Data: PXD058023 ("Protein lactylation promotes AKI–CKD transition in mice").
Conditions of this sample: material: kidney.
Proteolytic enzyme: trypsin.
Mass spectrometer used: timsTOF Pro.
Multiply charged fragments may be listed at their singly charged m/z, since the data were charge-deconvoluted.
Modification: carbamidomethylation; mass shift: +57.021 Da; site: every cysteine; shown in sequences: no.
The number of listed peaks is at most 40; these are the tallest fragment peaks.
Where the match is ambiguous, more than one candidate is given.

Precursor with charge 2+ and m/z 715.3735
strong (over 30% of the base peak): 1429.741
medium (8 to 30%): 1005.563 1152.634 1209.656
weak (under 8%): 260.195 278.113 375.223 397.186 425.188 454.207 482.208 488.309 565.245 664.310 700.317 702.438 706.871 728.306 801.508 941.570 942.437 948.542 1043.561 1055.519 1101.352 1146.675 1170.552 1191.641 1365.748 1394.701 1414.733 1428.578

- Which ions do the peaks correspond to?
  y2 260.195
y3 375.223
y4 488.309
y5 702.438
y6 801.508
y7 948.542
y8 1005.563
y9 1152.634
y10 1209.656
b3 278.113
b4 425.188
b5 482.208
b7 728.306
b8 942.437
b9 1055.519
b10 1170.552
y8-CH4SO 941.570
y10-H2O 1191.641
b7-CH4SO 664.310
a4 397.186
a5 454.207
precursor 1429.741

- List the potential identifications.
  GYGFGM(ox)VK(hib)IDLK (90%)

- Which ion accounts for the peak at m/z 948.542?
  Peak at m/z 948.542, assigned y7: the last 7 residues (MVKIDLK), charge 1+.

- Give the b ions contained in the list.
  b3, b4, b5, b7, b8, b9 and b10.

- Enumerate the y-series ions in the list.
  y2, y3, y4, y5, y6, y7, y8, y9 and y10.

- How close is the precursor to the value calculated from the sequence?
  The deviation from the calculated m/z of 715.3734 is +0.1 ppm.